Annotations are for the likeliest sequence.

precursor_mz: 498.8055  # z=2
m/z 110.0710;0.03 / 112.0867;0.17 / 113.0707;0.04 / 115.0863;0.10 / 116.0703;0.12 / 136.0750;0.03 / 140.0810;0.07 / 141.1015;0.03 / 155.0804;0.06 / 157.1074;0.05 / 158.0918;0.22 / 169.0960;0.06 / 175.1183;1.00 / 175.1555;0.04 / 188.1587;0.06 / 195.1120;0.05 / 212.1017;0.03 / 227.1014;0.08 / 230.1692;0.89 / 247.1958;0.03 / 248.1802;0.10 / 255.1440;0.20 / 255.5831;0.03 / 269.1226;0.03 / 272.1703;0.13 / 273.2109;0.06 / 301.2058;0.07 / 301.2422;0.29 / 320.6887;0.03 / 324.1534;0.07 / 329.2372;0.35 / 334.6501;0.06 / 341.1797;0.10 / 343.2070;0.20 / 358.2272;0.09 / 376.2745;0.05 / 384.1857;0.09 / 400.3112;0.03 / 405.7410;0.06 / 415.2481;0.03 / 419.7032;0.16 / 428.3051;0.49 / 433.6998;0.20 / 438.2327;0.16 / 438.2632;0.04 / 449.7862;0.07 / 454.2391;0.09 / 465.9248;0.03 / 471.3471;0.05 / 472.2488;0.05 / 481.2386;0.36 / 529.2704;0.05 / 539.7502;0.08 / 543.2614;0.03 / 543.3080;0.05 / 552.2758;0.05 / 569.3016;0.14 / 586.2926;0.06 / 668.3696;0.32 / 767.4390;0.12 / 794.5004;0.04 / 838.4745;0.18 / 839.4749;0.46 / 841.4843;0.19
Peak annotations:
175.1183 → y1
230.1692 → whole tag
428.3051 → b2
481.2386 → y4-NH3
329.2372 → b1
668.3696 → y6
301.2422 → a1
158.0918 → y1-NH3
112.0867 → immonium R-NH3
569.3016 → y5
384.1857 → y3-NH3
324.1534 → internal PPE
471.3471 → a3
552.2758 → y5-NH3
157.1074 → y1-H2O
400.3112 → a2
Proposed sequence: (tmt)-VVAPPER, probability 80%
Precursor neutral mass: 995.596 Da

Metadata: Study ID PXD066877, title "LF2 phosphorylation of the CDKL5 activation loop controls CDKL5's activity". organism=Chlamydomonas reinhardtii. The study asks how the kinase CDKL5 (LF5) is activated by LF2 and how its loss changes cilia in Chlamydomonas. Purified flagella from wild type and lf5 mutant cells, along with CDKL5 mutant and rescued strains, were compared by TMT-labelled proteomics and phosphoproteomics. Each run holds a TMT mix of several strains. Recorded for this sample: method: TMT 6-plex, Q Exactive Plus. Proteins were proteolysed with trypsin. Fragmented using HCD.